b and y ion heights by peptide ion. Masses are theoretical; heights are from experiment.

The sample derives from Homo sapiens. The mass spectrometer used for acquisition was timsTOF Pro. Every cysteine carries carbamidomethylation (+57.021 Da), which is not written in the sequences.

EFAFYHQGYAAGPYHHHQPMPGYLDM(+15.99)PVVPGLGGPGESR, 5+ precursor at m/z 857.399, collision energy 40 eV
1185.519 = 999 <b20^2>
1071.472 = 897 <b18^2>
926.469 = 805 <y10>
513.272 = 694 <y11^2>
602.289 = 675 <y6>
495.224 = 620 <b4>
545.268 = 537 <y5>
923.405 = 537 <b7>
1143.489 = 527 <b9>
659.311 = 490 <y7>
1221.659 = 416 <y13>
1025.537 = 361 <y11>

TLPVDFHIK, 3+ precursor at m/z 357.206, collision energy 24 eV
397.256 = 999 <y3>
260.197 = 619 <y2>
428.240 = 550 <y7^2>
659.351 = 537 <y5>
758.420 = 394 <y6>
544.324 = 333 <y4>

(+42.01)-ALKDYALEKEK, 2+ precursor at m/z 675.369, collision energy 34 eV
276.155 = 999 <y2>
227.139 = 737 <b2>
880.477 = 671 <y7>
533.293 = 598 <y4>
995.504 = 569 <y8>
404.250 = 547 <y3>
1203.626 = 452 <b10>
646.377 = 394 <y5>
946.488 = 365 <b8>
470.261 = 357 <b4>
717.414 = 350 <y6>
1123.599 = 66 <y9>

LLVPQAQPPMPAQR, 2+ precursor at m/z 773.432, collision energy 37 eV
471.267 = 999 <y4>
750.451 = 730 <b7>
796.413 = 730 <y7>
995.509 = 730 <y9>
924.472 = 528 <y8>
227.175 = 460 <b2>
847.504 = 382 <b8>

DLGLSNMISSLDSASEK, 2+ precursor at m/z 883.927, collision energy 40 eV
923.432 = 999 <y9>
399.224 = 916 <b4>
931.455 = 705 <b9>
434.225 = 549 <y4>
1131.571 = 516 <b11>
731.339 = 500 <b7>
521.257 = 455 <y5>
486.256 = 433 <b5>
836.400 = 427 <y8>
749.368 = 411 <y7>
1036.516 = 383 <y10>
636.284 = 344 <y6>
600.299 = 333 <b6>
363.187 = 311 <y3>
286.140 = 289 <b3>
229.118 = 278 <b2>
1538.737 = 239 <y15>
1281.599 = 211 <y12>
844.423 = 194 <b8>
1368.631 = 166 <y13>
1167.556 = 61 <y11>

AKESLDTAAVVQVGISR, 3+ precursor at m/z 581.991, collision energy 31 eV
659.383 = 999 <y6>
758.452 = 625 <y7>
531.325 = 615 <y5>
432.257 = 583 <y4>
529.298 = 558 <b5>
444.227 = 555 <b9^2>
262.151 = 457 <y2>
379.730 = 438 <y7^2>
493.761 = 425 <b10^2>
375.235 = 339 <y3>
816.410 = 311 <b8>
329.182 = 289 <b3>
373.190 = 285 <b7^2>
416.214 = 228 <b4>
928.557 = 216 <y9>
887.447 = 200 <b9>
200.139 = 193 <b2>
745.373 = 187 <b7>
986.515 = 171 <b10>
644.325 = 146 <b6>
1085.584 = 127 <b11>
857.520 = 111 <y8>
330.195 = 63 <y6^2>

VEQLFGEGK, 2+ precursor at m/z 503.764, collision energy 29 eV
390.198 = 999 <y4>
778.409 = 727 <y7>
357.177 = 510 <b3>
537.267 = 326 <y5>
650.351 = 231 <y6>

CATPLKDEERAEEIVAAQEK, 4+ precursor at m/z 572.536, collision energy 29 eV
546.288 = 999 <y5>
872.939 = 969 <y15^2>
323.182 = 712 <y6^2>
929.481 = 652 <y16^2>
821.891 = 628 <b14^2>
645.357 = 574 <y6>
942.462 = 550 <b17^2>
765.349 = 544 <b13^2>
751.378 = 520 <y13^2>
475.251 = 497 <y4>
404.214 = 461 <y3>
276.155 = 449 <y2>
871.425 = 443 <b15^2>
808.892 = 401 <y14^2>
333.123 = 395 <b3>
700.827 = 395 <b12^2>
543.260 = 281 <b5>
758.441 = 281 <y7>

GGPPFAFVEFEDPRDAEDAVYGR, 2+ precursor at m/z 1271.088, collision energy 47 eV
527.261 = 999 <b6>
902.441 = 782 <b9>
1293.579 = 746 <b12>
674.330 = 638 <b7>
456.224 = 554 <b5>
565.309 = 518 <y5>
880.416 = 433 <y8>
1248.597 = 144 <y11>

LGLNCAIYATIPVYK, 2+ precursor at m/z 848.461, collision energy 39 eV
506.297 = 999 <y4>
954.529 = 610 <y8>
1067.614 = 441 <y9>
310.176 = 433 <y2>
409.245 = 413 <y3>
629.308 = 409 <b6>
398.240 = 385 <b4>
1190.624 = 233 <b11>
1138.651 = 229 <y10>
619.381 = 205 <y5>
720.429 = 205 <y6>
976.492 = 185 <b9>
905.455 = 160 <b8>
1412.724 = 156 <y12>
1077.540 = 140 <b10>
791.466 = 104 <y7>
742.392 = 96 <b7>
558.270 = 80 <b5>

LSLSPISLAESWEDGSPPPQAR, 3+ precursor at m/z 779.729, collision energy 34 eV
333.190 = 999 <y6^2>
665.373 = 941 <y6>
752.405 = 849 <y7>
568.320 = 691 <y5>
471.267 = 666 <y4>
968.974 = 533 <y18^2>
1011.572 = 524 <b10>
611.376 = 500 <b6>
1526.687 = 416 <y14>
1053.496 = 408 <y10>
809.426 = 400 <y8>
924.453 = 400 <y9>
498.292 = 383 <b5>
811.492 = 375 <b8>
401.239 = 325 <b4>
1585.774 = 283 <b15>
314.207 = 241 <b3>
1098.604 = 183 <b11>
698.408 = 100 <b7>

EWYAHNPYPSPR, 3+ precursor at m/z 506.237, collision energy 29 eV
456.257 = 999 <y4>
484.241 = 532 <y8^2>
358.690 = 458 <y6^2>
623.270 = 333 <b10^2>
601.291 = 310 <y10^2>
619.320 = 301 <y5>
716.373 = 282 <y6>
830.416 = 268 <y7>
898.384 = 227 <b7>
967.474 = 227 <y8>
531.227 = 185 <b8^2>
801.331 = 106 <b6>

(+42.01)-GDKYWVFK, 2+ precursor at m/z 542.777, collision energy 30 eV
393.250 = 999 <y3>
294.181 = 951 <y2>
742.392 = 783 <y5>
343.161 = 759 <b3>
579.329 = 663 <y4>
506.225 = 567 <b4>
791.372 = 256 <b6>